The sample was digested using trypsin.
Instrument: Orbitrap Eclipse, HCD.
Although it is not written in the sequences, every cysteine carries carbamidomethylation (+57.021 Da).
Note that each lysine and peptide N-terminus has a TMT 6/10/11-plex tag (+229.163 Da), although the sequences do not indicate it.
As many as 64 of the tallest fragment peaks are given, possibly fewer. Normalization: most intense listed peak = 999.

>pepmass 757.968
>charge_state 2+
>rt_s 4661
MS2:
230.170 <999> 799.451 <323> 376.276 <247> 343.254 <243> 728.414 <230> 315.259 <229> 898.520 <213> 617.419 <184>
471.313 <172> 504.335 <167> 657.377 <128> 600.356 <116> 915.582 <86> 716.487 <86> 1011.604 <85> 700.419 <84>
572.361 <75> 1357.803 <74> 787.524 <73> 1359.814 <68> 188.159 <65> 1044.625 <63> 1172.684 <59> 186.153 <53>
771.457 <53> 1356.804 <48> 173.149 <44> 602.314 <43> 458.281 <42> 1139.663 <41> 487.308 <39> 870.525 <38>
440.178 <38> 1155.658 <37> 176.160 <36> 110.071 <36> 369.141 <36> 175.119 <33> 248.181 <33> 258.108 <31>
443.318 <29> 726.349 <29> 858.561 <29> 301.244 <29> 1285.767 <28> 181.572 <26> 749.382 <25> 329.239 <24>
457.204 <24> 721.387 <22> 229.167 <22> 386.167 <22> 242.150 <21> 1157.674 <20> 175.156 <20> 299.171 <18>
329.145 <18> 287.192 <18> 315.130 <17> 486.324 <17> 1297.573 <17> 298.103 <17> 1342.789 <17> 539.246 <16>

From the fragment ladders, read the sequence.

Given a precursor m/z of 757.968 and a charge of 2+, the neutral mass equals 1513.921 Da.

Stepping through the y ions from the C-terminus, beginning from water plus a proton (19.018):
y1 376.276: +357.258 = K(+229.16)
y2 504.335: +128.059 = Q
y3 617.419: +113.084 = L/I
y4 716.487: +99.068 = V
y5 787.524: +71.037 = A
y6 858.561: +71.037 = A
y7 915.582: +57.021 = G
y8 1044.625: +129.043 = E
y9 1172.684: +128.059 = Q
What remains between the final y ion and the whole peptide (MH+)? 342.24 = L/I with the terminal +229.16

Reading the b ions from the N-terminus, with a proton (1.007) as the start:
b1 343.254: +342.247 = L/I with the terminal +229.16
b2 471.313: +128.059 = Q
b3 600.356: +129.043 = E
b4 657.377: +57.021 = G
b5 728.414: +71.037 = A
b6 799.451: +71.037 = A
b7 898.520: +99.069 = V
b8 1011.604: +113.084 = L/I
b9 1139.663: +128.059 = Q
Whole peptide (MH+, less water) minus the last b ion: 357.26 = K(+229.16)

The matched peptide reads IQEGAAVLQK and has a calculated mass of 1513.923 Da. The ladders do not distinguish L from I.

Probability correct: 99%
Peak annotations: 230.170 (tag ion) | 242.150 (int(LQ)) | 258.108 (int(QE)) | 299.171 (int(GAAV)) | 315.130 (int(QEG)) | 315.259 (a1) | 329.145 (int(EGAA)) | 343.254 (b1) | 376.276 (y1) | 386.167 (int(QEGA)) | 443.318 (a2) | 471.313 (b2) | 486.324 (y2-H2O) | 487.308 (y2-NH3) | 504.335 (y2) | 572.361 (a3) | 600.356 (b3) | 617.419 (y3) | 657.377 (b4) | 700.419 (a5) | 716.487 (y4) | 728.414 (b5) | 771.457 (a6) | 787.524 (y5) | 799.451 (b6) | 858.561 (y6) | 870.525 (a7) | 898.520 (b7) | 915.582 (y7) | 1011.604 (b8) | 1044.625 (y8) | 1139.663 (b9) | 1155.658 (y9-NH3) | 1172.684 (y9)